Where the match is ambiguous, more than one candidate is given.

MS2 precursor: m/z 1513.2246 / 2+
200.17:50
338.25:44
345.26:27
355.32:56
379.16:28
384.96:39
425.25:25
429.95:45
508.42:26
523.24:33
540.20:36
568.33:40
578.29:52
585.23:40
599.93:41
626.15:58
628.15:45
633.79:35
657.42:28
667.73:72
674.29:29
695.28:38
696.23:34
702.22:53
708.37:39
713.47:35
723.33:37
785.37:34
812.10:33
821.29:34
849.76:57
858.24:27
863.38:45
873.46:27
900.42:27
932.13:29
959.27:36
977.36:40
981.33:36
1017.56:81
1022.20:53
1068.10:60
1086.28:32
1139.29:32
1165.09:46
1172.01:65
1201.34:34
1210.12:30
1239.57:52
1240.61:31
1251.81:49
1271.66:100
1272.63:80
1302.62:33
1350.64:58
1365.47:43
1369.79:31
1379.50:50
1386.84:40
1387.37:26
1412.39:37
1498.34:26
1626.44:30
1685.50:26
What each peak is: y4 at 523.24; y6 +VY at 785.37; y10 at 1271.66; y11 +D at 1386.84; y14 +EAV at 1685.50; b6 at 674.29; b7 +M[Oxidation] at 821.29; b5-H2O at 585.23; b6-NH3 at 657.42; a2 at 200.17; y10 iso1 at 1272.63
Leading candidate: NLFNNAM[Oxidation]SFLTAEAVDPLFEVYNFSR
Match probability: 0.90
Explained intensity: 19% | From protein: Hydroxyneurosporene-O-methyltransferase (Tery_2966, Q110F0) | Organism: Trichodesmium erythraeum | Residues whose order the peaks leave open: N1-A6, S8-A12, E13-V15, P17-E20, V21-Y22, N23-R26

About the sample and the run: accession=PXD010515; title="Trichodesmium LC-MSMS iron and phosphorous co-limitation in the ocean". Sample source (organism): Trichodesmium erythraeum IMS101. Experimental condition: strain: IMS101. The digesting enzyme was trypsin. Spectra were acquired on Orbitrap Fusion. Fragment m/z values are accurate only to about 0.5.